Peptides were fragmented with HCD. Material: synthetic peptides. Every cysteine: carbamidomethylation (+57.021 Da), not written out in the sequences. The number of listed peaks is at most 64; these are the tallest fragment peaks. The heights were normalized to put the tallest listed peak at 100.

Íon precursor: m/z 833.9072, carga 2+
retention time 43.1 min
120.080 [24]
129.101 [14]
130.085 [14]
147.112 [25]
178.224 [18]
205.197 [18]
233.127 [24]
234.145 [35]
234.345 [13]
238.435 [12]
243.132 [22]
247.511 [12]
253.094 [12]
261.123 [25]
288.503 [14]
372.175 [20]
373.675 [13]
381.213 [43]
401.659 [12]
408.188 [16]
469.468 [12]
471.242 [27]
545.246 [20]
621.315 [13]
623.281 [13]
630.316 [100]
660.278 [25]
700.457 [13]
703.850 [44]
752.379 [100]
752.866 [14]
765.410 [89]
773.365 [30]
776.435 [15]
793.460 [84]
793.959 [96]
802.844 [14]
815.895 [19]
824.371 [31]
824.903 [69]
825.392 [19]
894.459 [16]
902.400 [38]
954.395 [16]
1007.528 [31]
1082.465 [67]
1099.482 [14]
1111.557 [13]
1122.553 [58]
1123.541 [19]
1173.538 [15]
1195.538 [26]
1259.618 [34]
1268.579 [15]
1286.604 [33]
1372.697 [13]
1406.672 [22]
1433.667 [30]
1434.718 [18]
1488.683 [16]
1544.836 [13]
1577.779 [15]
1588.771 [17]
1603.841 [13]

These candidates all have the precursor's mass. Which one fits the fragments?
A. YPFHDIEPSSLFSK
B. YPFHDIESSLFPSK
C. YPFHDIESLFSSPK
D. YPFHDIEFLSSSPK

The answer is A. A count of matched b and y ions gives 21 for A, 18 for B, 16 for C and 16 for D.

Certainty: confident, 99%
Marked peaks: 147.11 [y1]; 234.15 [y2]; 381.21 [y3]; 765.41 [y7]; 894.46 [y8]; 1007.53 [y9]; 1122.55 [y10]; 1259.62 [y11]; 630.32 [y11^2]; 1406.67 [y12]; 703.85 [y12^2]; 752.38 [y13^2]; 261.12 [b2]; 408.19 [b3]; 545.25 [b4]; 660.28 [b5]; 773.37 [b6]; 902.40 [b7]; 1173.54 [b10]; 1286.60 [b11]; 1433.67 [b12]; 129.10 [y1-H2O]; 130.09 [y1-NH3]; 621.32 [y11-H2O^2]; 1268.58 [b11-H2O]; 233.13 [a2]; 824.90 [precursor-H2O^2]; 825.39 [precursor-NH3^2]; 243.13 [internal-IE]; 253.09 [internal-HD]; 120.08 [imm F]